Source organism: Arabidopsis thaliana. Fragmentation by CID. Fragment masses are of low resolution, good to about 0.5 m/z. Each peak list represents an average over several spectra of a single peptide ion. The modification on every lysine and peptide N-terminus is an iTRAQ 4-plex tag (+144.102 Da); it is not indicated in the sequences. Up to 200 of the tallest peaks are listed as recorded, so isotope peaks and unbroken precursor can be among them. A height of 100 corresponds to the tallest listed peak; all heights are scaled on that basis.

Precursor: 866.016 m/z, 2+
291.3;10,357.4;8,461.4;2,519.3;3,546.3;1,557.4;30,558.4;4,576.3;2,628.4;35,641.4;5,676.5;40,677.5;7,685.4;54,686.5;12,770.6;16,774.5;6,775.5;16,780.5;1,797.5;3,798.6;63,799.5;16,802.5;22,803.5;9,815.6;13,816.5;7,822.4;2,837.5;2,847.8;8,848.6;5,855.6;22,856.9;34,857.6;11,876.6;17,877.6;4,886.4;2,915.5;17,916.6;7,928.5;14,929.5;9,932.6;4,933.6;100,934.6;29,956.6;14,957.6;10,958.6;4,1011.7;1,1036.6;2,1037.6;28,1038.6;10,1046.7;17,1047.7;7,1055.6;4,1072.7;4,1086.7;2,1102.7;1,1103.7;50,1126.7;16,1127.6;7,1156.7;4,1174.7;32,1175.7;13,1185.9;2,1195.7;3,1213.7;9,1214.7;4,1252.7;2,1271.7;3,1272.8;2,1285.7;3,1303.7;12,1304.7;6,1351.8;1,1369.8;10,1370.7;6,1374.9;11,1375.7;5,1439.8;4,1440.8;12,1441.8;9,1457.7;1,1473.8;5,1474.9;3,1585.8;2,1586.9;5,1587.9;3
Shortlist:
1. LVAEAGIGTVASGVAK [very strong]
Molecular formula: C71[13C]6H135N19[15N]2O23; Calculated mass: 1730.0182 Da; Intensity explained: 83%; Bonds covered: 15 of 15; Protein: Ferredoxin-dependent glutamate synthase 1, chloroplastic/mitochondrial (GLU1, Q9ZNZ7); Position in protein: 1135-1150; Order not fixed by the main ion series: none
Annotated peaks:
y1+	291.3
y3+	461.4
y6+	676.5
y7+	775.5
y8+	876.6
y9+	933.6
y10+	1046.7
y11+	1103.7
y12+	1174.7
y13+	1303.7
y14+	1374.9
y15+	1473.8
b2+	357.4
b4+	557.4
b5+	628.4
b6+	685.4
b7+	798.6
b8+	855.6
b9+	956.6
b10+	1055.6
b11+	1126.7
b12+	1213.7
b14+	1369.8
b15+	1440.8
y9-H2O+	915.5
y11-NH3+	1086.7
y12-H2O+	1156.7
y13-H2O+	1285.7
b7-H2O+	780.5
b8-H2O+	837.5
b10-H2O+	1037.6
b12-H2O+	1195.7
b13-H2O+	1252.7
b14-H2O+	1351.8
a7+	770.6
parent-H2O++	856.9
b4+ isotope	558.4
y6+ isotope	677.5
b6+ isotope	686.5
b7+ isotope	799.5
y8+ isotope	877.6
y9+ isotope	934.6
b9+ isotope	957.6
b10-H2O+ isotope	1038.6
y10+ isotope	1047.7
b11+ isotope	1127.6
y12+ isotope	1175.7
b12+ isotope	1214.7
y13+ isotope	1304.7
b14+ isotope	1370.7
y14+ isotope	1375.7
b15+ isotope	1441.8
y15+ isotope	1474.9